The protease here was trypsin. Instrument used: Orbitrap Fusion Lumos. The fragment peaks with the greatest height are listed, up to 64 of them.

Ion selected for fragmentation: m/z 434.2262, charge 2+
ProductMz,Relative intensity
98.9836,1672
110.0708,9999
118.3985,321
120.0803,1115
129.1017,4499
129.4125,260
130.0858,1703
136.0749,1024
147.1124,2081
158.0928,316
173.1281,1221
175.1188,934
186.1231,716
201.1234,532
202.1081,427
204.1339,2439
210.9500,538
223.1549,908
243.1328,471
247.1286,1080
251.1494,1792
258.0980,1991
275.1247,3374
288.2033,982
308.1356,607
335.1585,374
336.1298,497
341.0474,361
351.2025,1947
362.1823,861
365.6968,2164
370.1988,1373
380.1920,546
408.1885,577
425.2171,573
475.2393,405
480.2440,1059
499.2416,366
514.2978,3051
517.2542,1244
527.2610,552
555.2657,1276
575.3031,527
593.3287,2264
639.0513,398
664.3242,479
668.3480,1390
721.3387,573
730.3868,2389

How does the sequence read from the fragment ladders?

In neutral form, the 2+ precursor at m/z 434.2262 has a mass of 866.438 Da.

y ladder (C-terminus first), start = water + proton (19.018):
y1 147.1124: +128.0946 = K
y2 204.1339: +57.0215 = G
y3 351.2025: +147.0686 = F
y4 480.2440: +129.0415 = E
y5 593.3287: +113.0847 = L/I
y6 730.3868: +137.0581 = H
Between the last y ion and the whole peptide (MH+): 137.06 = H

For the b series, read from the N-terminus and start from a proton (1.007):
b2 275.1247: +274.1174 = a gap consistent with H + H
b4 517.2542: +242.1295 = a gap that could be E + L/I, or K + N
b5 664.3242: +147.0700 = F
b6 721.3387: +57.0145 = G
The whole peptide (MH+ - H2O) lies 128.10 above the last b ion, matching K

The peptide matched here is HHLEFGK; its mass is calculated as 866.440 Da. The ladders do not distinguish L from I.

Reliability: very high
Fragment annotation: 147.11: y_1, 204.13: y_2, 351.20: y_3, 480.24: y_4, 593.33: y_5, 730.39: y_6, 365.70: y_6++, 275.12: b_2, 517.25: b_4, 664.32: b_5, 721.34: b_6, 129.10: y_1-H2O, 130.09: y_1-NH3, 186.12: y_2-H2O, 370.20: b_3-H2O, 499.24: b_4-H2O, 247.13: a_2, 425.22: prec-H2O++, 223.15: HL-CO internal, 243.13: LE internal, 251.15: HL internal, 362.18: HLE-H2O internal, 380.19: HLE internal, 527.26: HLEF internal, 110.07: immonium H, 120.08: immonium F